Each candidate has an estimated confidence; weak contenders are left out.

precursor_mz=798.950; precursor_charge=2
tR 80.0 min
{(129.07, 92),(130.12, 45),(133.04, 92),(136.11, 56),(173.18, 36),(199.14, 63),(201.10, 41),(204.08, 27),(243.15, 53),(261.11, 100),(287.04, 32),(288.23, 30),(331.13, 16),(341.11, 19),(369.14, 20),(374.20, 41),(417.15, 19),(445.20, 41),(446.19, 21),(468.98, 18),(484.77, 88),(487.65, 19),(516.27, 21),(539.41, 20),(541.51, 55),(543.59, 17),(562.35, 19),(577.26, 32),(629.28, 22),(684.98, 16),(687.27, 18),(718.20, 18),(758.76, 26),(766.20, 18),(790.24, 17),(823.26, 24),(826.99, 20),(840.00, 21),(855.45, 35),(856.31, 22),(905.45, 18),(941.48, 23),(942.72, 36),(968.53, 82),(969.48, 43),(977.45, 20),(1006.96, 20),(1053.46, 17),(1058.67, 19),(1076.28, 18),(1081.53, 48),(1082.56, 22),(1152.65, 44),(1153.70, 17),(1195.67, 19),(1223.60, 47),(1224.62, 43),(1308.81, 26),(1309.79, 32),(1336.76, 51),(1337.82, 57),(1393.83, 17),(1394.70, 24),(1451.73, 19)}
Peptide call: MRYVAAYLLAALGGK
Certainty: 0.99
Other contenders: n/a
Chemical formula: C74H121N19O18S
Intensity explained: 54%
Protein match: Large ribosomal subunit protein P2 (rplp2l.S, A4FVF5)
Residues: 1-15
Organism: Xenopus laevis
Precursor neutral mass: 1595.885 Da
Peaks accounted for:
{(129.07, 92) [y1-H2O],(130.12, 45) [?],(133.04, 92) [?],(136.11, 56) [imm(Y)],(173.18, 36) [?],(199.14, 63) [?],(201.10, 41) [?],(204.08, 27) [y2],(243.15, 53) [y3-H2O],(261.11, 100) [y3],(287.04, 32) [?],(288.23, 30) [?],(331.13, 16) [?],(341.11, 19) [?],(369.14, 20) [?],(374.20, 41) [y4],(417.15, 19) [?],(445.20, 41) [y5],(446.19, 21) [?],(468.98, 18) [?],(484.77, 88) [b8++],(487.65, 19) [?],(516.27, 21) [y6],(539.41, 20) [?],(541.51, 55) [b9++],(543.59, 17) [?],(562.35, 19) [?],(577.26, 32) [?],(629.28, 22) [y7],(684.98, 16) [?],(687.27, 18) [?],(718.20, 18) [?],(758.76, 26) [?],(766.20, 18) [?],(790.24, 17) [precursor-H2O++],(823.26, 24) [?],(826.99, 20) [?],(840.00, 21) [?],(855.45, 35) [b7],(856.31, 22) [b7 M+1],(905.45, 18) [y9],(941.48, 23) [?],(942.72, 36) [?],(968.53, 82) [b8],(969.48, 43) [b8 M+1],(977.45, 20) [?],(1006.96, 20) [?],(1053.46, 17) [?],(1058.67, 19) [?],(1076.28, 18) [?],(1081.53, 48) [b9],(1082.56, 22) [b9 M+1],(1152.65, 44) [b10],(1153.70, 17) [b10 M+1],(1195.67, 19) [a11],(1223.60, 47) [b11],(1224.62, 43) [b11 M+1],(1308.81, 26) [?],(1309.79, 32) [y13],(1336.76, 51) [b12],(1337.82, 57) [?],(1393.83, 17) [b13],(1394.70, 24) [?],(1451.73, 19) [?]}

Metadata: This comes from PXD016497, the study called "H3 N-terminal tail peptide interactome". The sample under study is from Xenopus laevis. Experimental condition: material: egg extract; extract: biotinylated H3.3 N-terminal tail peptide pull-down, streptavidin beads. Enzymatic digestion was performed using trypsin. Setup: Orbitrap Fusion, HCD. MS2 resolution: low (0.5 m/z tolerance).